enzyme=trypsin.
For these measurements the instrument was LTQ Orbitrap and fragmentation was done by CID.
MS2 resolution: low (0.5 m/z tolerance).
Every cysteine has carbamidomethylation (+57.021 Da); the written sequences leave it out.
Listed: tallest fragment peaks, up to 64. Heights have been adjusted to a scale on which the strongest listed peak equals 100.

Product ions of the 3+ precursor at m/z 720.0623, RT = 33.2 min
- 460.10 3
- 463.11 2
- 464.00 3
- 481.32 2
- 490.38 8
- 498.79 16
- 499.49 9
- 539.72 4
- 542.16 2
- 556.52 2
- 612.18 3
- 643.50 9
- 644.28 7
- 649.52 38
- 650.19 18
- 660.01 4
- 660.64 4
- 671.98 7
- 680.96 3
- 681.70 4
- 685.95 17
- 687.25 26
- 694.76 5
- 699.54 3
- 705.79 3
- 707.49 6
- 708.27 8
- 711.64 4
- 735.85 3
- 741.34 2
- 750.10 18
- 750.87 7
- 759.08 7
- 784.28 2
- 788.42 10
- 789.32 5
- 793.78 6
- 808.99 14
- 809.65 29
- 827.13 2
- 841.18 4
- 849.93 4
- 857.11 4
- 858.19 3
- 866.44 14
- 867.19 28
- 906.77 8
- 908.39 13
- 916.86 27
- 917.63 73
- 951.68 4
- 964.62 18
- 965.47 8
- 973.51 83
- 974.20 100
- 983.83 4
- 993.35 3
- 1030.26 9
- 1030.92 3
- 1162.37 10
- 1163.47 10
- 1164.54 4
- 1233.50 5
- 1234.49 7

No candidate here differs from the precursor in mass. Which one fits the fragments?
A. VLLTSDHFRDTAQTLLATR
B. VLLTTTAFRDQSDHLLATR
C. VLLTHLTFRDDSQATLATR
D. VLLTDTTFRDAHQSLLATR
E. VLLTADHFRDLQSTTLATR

D

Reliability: firm, 99%
Identified fragments: 498.79 y9++ | 542.16 b5 | 649.52 y17+++ | 685.95 b12++ | 687.25 y18+++ | 788.42 y7 | 789.32 y7 isotope | 808.99 y14++ | 849.93 b15++ | 866.44 y15++ | 916.86 y16++ | 964.62 y17-H2O++ | 973.51 y17++ | 1030.26 y18++ | 1162.37 b10 | 1233.50 b11